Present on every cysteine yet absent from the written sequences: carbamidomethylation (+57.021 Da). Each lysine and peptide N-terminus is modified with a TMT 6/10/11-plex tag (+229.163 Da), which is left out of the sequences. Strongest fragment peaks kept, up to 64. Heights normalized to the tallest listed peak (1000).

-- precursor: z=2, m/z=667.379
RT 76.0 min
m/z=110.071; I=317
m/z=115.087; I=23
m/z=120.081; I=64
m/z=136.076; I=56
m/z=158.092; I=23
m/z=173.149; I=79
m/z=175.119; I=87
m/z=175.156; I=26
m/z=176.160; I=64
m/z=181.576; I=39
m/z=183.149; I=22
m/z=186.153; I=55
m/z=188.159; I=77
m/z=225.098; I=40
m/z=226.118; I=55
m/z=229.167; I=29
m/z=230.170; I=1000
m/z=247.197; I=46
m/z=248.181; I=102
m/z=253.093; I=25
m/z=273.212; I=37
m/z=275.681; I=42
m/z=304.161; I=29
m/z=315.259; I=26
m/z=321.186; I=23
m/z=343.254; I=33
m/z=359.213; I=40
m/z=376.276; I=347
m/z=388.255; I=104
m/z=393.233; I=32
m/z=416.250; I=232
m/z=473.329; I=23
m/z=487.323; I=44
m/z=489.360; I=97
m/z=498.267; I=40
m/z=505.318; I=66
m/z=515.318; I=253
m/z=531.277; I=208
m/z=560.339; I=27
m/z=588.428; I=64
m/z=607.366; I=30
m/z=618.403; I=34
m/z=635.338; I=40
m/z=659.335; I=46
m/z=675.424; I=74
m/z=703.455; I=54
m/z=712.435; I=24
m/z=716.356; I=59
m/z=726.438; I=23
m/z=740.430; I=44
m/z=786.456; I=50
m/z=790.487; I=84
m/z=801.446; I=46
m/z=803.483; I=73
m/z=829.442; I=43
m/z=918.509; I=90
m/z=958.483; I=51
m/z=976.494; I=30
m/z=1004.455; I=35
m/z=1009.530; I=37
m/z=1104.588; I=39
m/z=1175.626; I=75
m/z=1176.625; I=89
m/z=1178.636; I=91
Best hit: WDQGLEK, strong, 85% or none of these, very weak, 15%
Modifications: only the fixed ones | Chemical formula: C55[13C]8H98N12[15N]2O17 | Cleavages seen: 6 of 6
Peak annotations:
whole tag: 230.170
y1: 376.276
a1: 388.255
b1: 416.250
y2: 505.318
b2: 531.277
y3: 618.403
b3: 659.335
y4: 675.424
b4: 716.356
y5-NH3: 786.456
a5: 801.446
y5: 803.483
b5: 829.442
y6: 918.509
b6: 958.483

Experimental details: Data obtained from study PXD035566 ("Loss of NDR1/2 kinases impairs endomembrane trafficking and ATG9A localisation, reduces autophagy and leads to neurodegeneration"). Sample origin: Mus musculus. Conditions of this sample: strain: C57BL/6J background; material: hippocampus; time: postnatal day 20; extract: total proteome (phospho-enrichment flow-through), high-pH reversed-phase fraction; tmt mix: 5 control and 5 Ndr1/2 double knockout hippocampi; fraction: high-pH fraction 4. Cleaved with trypsin. MS2 spectra: HCD, acquired on Orbitrap Eclipse.